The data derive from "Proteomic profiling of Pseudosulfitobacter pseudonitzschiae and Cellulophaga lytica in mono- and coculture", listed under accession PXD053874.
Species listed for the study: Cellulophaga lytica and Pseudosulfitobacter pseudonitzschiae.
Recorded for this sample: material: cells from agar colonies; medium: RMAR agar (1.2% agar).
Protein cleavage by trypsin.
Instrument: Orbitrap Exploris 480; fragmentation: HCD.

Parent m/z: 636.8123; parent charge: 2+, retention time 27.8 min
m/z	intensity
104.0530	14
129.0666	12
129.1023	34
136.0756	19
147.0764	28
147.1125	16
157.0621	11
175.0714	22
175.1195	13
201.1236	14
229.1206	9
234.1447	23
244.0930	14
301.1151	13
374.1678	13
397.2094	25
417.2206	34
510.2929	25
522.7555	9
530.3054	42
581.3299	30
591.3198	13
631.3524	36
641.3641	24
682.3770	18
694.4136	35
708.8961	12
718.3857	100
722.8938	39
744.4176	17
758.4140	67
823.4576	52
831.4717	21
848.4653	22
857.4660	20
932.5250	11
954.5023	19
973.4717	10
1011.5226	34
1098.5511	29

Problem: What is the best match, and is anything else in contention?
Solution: SSSGMELALYSK, confident, 99%

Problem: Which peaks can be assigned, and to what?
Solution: 104.0530 immonium M, 129.1023 y1-18, 136.0756 immonium Y, 147.0764 a2, 147.1125 y1, 157.0621 b2-18, 175.0714 b2, 234.1447 y2, 244.0930 b3-18, 301.1151 b4-18, 397.2094 y3, 510.2929 y4, 581.3299 y5, 694.4136 y6, 823.4576 y7, 954.5023 y8, 1011.5226 y9, 1098.5511 y10

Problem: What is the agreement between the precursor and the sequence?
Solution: The error is +2.6 ppm, given a calculated m/z of 636.8107.

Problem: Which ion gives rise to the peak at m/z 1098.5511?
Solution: The peak at m/z 1098.5511 is y10: the last 10 residues (SGMELALYSK), charge 1+.